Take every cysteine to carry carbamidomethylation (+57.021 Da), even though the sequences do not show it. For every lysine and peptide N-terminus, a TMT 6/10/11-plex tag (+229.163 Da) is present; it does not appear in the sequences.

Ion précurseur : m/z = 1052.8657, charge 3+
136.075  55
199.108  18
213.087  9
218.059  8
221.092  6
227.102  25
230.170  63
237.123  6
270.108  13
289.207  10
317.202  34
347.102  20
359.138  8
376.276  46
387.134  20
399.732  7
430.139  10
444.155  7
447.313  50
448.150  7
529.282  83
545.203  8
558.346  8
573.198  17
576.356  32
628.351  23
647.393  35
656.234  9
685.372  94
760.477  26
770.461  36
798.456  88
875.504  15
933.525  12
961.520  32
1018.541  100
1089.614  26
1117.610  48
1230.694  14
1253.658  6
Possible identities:
- SPDVGLYGVIPECGETYQSDLAEAK (very strong, 99%)
Modified residues: only the fixed ones
Monoisotopic mass: 3155.5738 Da
Precursor mass error: +0.5 ppm
Share of listed intensity explained: 95%
Protein's organism: Rattus norvegicus
Residues the ladder does not order: P2-D3, P11-T16, Y17-S19
Peaks accounted for: 136.075 = immonium Y, 199.108 = internal PE-CO, 213.087 = internal PD, 218.059 = internal CG, 221.092 = internal YG, 227.102 = internal PE, 230.170 = whole tag, 289.207 = a(1), 317.202 = b(1), 347.102 = internal ECG, 376.276 = y(1), 387.134 = internal PEC, 444.155 = internal PECG, 447.313 = y(2), 448.150 = internal CGET, 529.282 = b(3), 558.346 = y(3)-H2O, 573.198 = internal PECGE, 576.356 = y(3), 628.351 = b(4), 647.393 = y(4), 685.372 = b(5), 760.477 = y(5), 770.461 = a(6), 798.456 = b(6), 875.504 = y(6), 933.525 = a(7), 961.520 = b(7), 1018.541 = b(8), 1089.614 = a(9), 1117.610 = b(9), 1230.694 = b(10), 1253.658 = y(9)

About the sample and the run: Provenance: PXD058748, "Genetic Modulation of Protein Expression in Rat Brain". The material is from Rattus norvegicus. Recorded for this sample: material: whole brain. The digestion used trypsin. Instrument: Orbitrap Fusion, HCD.